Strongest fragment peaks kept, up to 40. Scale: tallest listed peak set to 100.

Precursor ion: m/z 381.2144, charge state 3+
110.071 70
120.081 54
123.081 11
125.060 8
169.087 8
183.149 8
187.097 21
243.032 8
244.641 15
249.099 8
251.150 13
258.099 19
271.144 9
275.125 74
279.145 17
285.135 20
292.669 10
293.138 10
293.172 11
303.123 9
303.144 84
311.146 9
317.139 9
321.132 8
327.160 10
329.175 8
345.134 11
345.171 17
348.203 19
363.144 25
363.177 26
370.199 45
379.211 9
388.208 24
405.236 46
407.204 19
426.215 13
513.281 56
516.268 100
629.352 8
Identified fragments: 303.14 [y2 +HF]; 513.28 [y4 +PI]; 275.13 [b2 +HH]; 388.21 [b3 +L]; 516.27 [b4 +Q]; 629.35 [b5 +I]; 285.14 [y2-H2O]; 370.20 [b3-H2O]; 251.15 [internal HL]; 348.20 [internal PIH]; 379.21 [internal HLQ]; 110.07 [Imm-H]; 120.08 [Imm-F]
Best match: HHLQIPIHF [99%]
Mods: none | Chemical formula: C55H80N16O11 | Theoretical neutral mass: 1140.6192 Da | Precursor mass error: +1.9 ppm | Intensity explained: 61% | Bond coverage: 5 of 8 | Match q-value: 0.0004 | From protein: Glutathione S-transferase kappa 1 (GSTK1, Q9Y2Q3) | Position in protein: 75-83 | Organism: Homo sapiens | Neutral mass: 1140.621 Da | Stretches of unproven order: P6-I7, H8-F9

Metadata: Sample: Homo sapiens. Experimental condition: material: primary tumor tissue (colon); clinical group: colorectal adenocarcinoma; extract: HLA class I peptides (W6/32 immunoprecipitation). The experiment did not involve protease digestion of the sample. For these measurements the instrument was Orbitrap Ascend.